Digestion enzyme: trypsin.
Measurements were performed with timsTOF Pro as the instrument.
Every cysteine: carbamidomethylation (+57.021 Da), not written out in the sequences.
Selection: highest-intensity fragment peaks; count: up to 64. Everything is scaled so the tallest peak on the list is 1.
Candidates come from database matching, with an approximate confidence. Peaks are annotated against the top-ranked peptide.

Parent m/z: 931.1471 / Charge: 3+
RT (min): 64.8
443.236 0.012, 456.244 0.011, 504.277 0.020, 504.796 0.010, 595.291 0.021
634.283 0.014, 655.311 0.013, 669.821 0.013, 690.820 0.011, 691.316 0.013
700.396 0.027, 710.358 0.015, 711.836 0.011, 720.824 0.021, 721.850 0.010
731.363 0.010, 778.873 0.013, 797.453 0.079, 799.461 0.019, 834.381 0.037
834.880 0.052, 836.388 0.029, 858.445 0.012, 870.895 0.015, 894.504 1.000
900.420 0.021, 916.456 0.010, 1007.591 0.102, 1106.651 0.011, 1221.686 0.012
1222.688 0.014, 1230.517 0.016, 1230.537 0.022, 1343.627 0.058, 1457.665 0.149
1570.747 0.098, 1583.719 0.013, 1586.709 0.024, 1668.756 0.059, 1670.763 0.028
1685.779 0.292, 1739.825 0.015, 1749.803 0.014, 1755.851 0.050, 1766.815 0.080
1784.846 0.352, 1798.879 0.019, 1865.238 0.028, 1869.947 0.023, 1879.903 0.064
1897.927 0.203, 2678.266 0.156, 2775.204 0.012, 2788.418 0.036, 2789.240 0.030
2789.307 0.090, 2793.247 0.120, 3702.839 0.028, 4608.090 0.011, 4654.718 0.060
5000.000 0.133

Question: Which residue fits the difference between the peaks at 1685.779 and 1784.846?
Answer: A difference of 99.067 is observed; it matches valine (V), residue mass 99.068.

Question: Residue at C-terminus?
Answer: The residue is lysine (K).

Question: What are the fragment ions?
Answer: 504.28 = y4, 700.40 = y6 +PV, 797.45 = y7 +P, 894.50 = y8 +P, 1007.59 = y9 +L, 1106.65 = y10 +V, 1221.69 = y11 +D, 634.28 = b5, 1230.54 = b11, 1343.63 = b12 +I, 1457.67 = b13 +N, 1570.75 = b14 +I, 1685.78 = b15 +D, 1784.85 = b16 +V, 1897.93 = b17 +L, 720.82 = b13-NH3 2+, 1668.76 = b15-NH3, 834.38 = b15-H2O 2+, 834.88 = b15-NH3 2+, 1879.90 = b17-H2O, 456.24 = int(INID), 1222.69 = y11 isotope

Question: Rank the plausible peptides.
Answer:
1. VENQYGTHTAEINIDVLPPPVTQQK (0.99)

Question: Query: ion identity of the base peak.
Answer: Peak m/z 894.504 -> y8: the last 8 residues (PPPVTQQK), charge 1+.

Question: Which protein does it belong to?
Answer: Ig-like domain-containing protein (XAT740_LOCUS19647, A0A814QZZ7, Adineta ricciae), residues 5739 to 5763; number of other genes with the same peptide: 2.